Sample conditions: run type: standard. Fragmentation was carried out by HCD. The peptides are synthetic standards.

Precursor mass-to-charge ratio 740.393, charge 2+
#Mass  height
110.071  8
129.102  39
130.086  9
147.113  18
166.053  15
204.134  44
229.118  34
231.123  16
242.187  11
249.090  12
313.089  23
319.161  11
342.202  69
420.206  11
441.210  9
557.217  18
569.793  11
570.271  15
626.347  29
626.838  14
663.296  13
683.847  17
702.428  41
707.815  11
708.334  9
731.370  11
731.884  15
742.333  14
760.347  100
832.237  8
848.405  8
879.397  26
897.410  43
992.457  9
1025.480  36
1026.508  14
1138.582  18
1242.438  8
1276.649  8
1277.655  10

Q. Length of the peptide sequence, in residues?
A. 13 residues.

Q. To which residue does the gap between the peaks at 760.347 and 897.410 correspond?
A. The spacing comes out at 137.063. That corresponds to histidine (H), residue mass 137.059.

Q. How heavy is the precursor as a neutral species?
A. 1478.771 Da, which is the difference m/z − 1.00728 multiplied by 2.

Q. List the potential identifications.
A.
#1 IDIIKHPNETDGK	99%

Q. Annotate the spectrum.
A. {"147.113": "y1 +K", "204.134": "y2 +G", "319.161": "y3 +D", "420.206": "y4 +T", "663.296": "y6 +NE", "760.347": "y7 +P", "897.410": "y8 +H", "1138.582": "y10 +IK", "569.793": "y10++", "683.847": "y12++ +DI", "229.118": "b2 +ID", "342.202": "b3 +I", "1276.649": "b11", "129.102": "y1-H2O", "130.086": "y1-NH3", "742.333": "y7-H2O", "879.397": "y8-H2O", "702.428": "b6-H2O", "731.884": "p-NH3++", "242.187": "int. IK", "557.217": "int. PNETD", "110.071": "imm H", "1277.655": "b11 isotope"}

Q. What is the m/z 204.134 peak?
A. The peak at m/z 204.134 comes from y2, that is, the last 2 residues (GK), charge 1+.